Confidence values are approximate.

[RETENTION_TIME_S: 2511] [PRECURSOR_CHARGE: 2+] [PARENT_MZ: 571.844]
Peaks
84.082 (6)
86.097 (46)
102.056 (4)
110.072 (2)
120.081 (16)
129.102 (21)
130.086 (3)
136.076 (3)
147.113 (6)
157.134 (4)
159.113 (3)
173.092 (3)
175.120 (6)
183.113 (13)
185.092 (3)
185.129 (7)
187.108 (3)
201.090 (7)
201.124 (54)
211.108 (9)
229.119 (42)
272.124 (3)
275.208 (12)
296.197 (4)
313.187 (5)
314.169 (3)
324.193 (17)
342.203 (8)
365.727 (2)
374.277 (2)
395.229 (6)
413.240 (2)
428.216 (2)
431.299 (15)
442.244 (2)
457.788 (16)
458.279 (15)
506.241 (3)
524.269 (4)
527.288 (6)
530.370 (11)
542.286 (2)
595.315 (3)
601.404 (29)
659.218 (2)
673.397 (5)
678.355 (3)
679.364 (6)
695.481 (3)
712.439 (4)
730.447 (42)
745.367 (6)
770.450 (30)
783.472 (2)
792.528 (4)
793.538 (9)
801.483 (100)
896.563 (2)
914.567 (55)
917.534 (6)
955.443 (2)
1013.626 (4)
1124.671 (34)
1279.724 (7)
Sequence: EVIAEAVGVKK
Confidence: 99%
Matched intensity: 72%; Cleavages seen: 9 of 10; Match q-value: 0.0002; Precursor neutral mass: 1141.673 Da; Order not fixed by the main ion series: E1-V2
Fragment annotation:
ion	m/z
y(1)	147.113
y(2)	275.208
y(3)	374.277
y(4)	431.299
y(5)	530.370
y(6)	601.404
y(7)	730.447
y(7)^2	365.727
y(8)	801.483
y(9)	914.567
y(9)^2	457.788
b(2)	229.119
b(3)	342.203
b(4)	413.240
b(5)	542.286
y(1)-18	129.102
y(1)-17	130.086
y(7)-18	712.439
y(8)-18	783.472
y(9)-18	896.563
b(2)-18	211.108
b(3)-18	324.193
b(4)-18	395.229
b(5)-18	524.269
b(6)-18	595.315
a(1)	102.056
a(2)	201.124
int IA-28	157.134
int IA	185.129
int AEA	272.124
int IAE	314.169
imm. K-17	84.082
imm. L/I	86.097

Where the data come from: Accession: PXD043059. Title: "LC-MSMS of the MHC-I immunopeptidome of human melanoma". The sample comes from Homo sapiens. Recorded for this sample: extract: MHC class I immunoprecipitated peptides. The peptides under study were measured in the absence of a protease digestion step. The data come from orbitrap.